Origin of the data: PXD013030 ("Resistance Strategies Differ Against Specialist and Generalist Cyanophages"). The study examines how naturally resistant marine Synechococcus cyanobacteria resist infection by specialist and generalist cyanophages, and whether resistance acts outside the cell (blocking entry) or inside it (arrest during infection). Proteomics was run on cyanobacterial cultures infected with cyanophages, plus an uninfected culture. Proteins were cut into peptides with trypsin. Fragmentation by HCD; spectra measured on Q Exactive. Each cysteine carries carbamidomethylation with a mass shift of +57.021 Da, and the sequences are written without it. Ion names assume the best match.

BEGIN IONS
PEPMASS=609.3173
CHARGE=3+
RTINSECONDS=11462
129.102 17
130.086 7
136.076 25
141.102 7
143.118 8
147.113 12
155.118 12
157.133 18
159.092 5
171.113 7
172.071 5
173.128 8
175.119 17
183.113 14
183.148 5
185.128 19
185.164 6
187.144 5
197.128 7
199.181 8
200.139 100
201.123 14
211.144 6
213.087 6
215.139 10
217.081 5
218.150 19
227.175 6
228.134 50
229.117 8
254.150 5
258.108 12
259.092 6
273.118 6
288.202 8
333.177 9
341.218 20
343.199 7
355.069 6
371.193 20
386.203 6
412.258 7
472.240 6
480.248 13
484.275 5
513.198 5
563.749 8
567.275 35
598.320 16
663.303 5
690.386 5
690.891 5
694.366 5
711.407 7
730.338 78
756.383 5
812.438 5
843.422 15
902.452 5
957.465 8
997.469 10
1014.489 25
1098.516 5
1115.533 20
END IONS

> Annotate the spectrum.
129.102 y(1)-H2O | 130.086 y(1)-NH3 | 136.076 imm Y | 147.113 y(1) | 157.133 internal IA-CO | 172.071 internal GN | 185.128 internal IA | 187.144 internal IT-CO | 197.128 internal IT-H2O | 199.181 internal II-CO | 200.139 a(2) | 201.123 y(2)-NH3 | 215.139 internal IT | 218.150 y(2) | 227.175 internal II | 228.134 b(2) | 229.117 internal DI | 258.108 internal AAD | 273.118 internal TGN | 333.177 y(3) | 341.218 b(3) | 371.193 internal IAAD | 386.203 internal ITGN | 412.258 b(4) | 480.248 y(4) | 513.198 internal YSFD | 567.275 y(5) | 598.320 b(6) | 694.366 b(7)-NH3 | 711.407 b(7) | 730.338 y(6) | 843.422 y(7) | 957.465 y(8) | 997.469 y(9)-NH3 | 1014.489 y(9) | 1098.516 y(10)-NH3 | 1115.533 y(10)

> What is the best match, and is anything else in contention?
NIIAADITGNIYSFDAK [almost certain]

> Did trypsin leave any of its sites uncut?
None present.

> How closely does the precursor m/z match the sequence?
Theoretical m/z = 609.3159, thus error = +2.3 ppm.